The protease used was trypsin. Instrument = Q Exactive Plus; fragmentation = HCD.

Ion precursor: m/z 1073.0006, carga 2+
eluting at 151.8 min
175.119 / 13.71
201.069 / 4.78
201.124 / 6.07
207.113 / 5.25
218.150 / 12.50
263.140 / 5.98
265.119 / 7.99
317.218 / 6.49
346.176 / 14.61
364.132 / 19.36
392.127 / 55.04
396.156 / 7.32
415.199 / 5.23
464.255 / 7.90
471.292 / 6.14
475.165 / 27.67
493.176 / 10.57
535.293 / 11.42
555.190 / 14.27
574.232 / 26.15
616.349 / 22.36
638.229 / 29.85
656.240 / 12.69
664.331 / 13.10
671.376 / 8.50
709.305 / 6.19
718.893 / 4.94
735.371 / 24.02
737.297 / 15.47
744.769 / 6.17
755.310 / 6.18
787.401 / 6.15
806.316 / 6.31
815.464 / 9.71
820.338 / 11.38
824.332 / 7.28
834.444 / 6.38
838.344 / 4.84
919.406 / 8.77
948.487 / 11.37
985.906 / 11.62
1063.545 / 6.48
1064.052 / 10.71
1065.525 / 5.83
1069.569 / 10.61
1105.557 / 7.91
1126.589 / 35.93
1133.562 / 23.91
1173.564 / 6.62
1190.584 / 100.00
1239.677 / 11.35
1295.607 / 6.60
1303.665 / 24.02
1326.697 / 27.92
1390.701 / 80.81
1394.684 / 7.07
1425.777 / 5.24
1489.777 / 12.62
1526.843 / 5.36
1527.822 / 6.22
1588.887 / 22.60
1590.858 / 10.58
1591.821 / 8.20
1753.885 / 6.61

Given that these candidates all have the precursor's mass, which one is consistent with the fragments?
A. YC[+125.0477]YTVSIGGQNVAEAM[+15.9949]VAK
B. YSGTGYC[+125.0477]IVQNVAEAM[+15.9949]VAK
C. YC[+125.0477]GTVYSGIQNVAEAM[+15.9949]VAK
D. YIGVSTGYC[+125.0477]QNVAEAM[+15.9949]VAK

Chosen: A (YC[+125.0477]YTVSIGGQNVAEAM[+15.9949]VAK).

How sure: high, 99%
Ions assigned: 1190.58 = y12; 1390.70 = y14; 392.13 = b2; 1126.59 = y12-CH4SO; 638.23 = b4-H2O; 1326.70 = y14-CH4SO; 475.17 = internal C[+125.0477]YT-H2O; 735.37 = y7; 1303.67 = y13; 1133.56 = y11; 364.13 = a2; 737.30 = b5-H2O; 555.19 = b3; 664.33 = y6; 656.24 = b4; 1489.78 = y15; 218.15 = y2; 535.29 = y5; 948.49 = y9; 1239.68 = y13-CH4SO; 1069.57 = y11-CH4SO; 493.18 = internal C[+125.0477]YT; 671.38 = y7-CH4SO; 265.12 = internal YT; 464.26 = y4; 824.33 = b6-H2O; 1173.56 = y12-NH3; 1753.89 = y17; 317.22 = y3; 834.44 = y8; 755.31 = b5; 787.40 = y16-NH3++; 471.29 = y5-CH4SO; 201.12 = y2-NH3; 1425.78 = y15-CH4SO